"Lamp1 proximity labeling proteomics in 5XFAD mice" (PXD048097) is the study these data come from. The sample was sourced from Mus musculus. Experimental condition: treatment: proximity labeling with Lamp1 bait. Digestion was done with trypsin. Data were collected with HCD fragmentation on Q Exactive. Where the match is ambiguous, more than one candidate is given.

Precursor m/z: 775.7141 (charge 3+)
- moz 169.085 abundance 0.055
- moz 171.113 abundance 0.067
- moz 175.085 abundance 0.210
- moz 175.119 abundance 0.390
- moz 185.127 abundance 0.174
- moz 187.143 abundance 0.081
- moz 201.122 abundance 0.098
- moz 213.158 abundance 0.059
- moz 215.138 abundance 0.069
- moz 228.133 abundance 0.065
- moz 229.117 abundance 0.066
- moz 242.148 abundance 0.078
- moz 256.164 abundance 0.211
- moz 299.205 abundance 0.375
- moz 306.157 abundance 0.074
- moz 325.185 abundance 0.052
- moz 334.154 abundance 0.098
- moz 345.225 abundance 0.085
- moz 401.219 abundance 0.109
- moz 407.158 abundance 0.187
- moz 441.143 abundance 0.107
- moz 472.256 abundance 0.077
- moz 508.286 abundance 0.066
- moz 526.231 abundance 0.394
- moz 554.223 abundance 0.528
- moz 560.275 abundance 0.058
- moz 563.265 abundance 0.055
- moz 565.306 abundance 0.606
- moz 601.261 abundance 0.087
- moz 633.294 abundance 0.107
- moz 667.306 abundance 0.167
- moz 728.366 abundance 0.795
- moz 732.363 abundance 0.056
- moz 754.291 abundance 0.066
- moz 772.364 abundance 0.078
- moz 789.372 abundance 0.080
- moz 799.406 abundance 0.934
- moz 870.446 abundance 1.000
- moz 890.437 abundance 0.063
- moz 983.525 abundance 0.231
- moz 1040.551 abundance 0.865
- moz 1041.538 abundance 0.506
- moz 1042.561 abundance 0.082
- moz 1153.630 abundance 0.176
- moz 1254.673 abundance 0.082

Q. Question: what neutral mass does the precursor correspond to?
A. 2324.120 Da, i.e. (m/z − 1.00728) × 3.

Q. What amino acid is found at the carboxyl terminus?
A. Arginine, i.e. R.

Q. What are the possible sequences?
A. LAAC[+47.9847]FLDSMATLGLAAYGYGIR - 90%

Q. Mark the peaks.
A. y8 = 870.45; y7 = 799.41; y10 = 1040.55; y6 = 728.37; y5 = 565.31; b5 = 554.22; a5 = 526.23; y1 = 175.12; y9 = 983.53; b3 = 256.16; b4 = 407.16; y11 = 1153.63; b2 = 185.13; b6 = 667.31; int AAC[+47.9847]F = 441.14; int LD-CO = 201.12; y3 = 345.23; y12 = 1254.67; int TL-CO = 187.14; int GLA = 242.15; int TL = 215.14; int LG = 171.11; int LD = 229.12; y4 = 508.29

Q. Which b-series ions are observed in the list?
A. b2, b3, b4, b5 and b6.

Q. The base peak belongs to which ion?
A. That's y8 at m/z 870.446, in other words the last 8 residues (AAYGYGIR), charge 1+.

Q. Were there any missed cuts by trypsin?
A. The peptide contains none.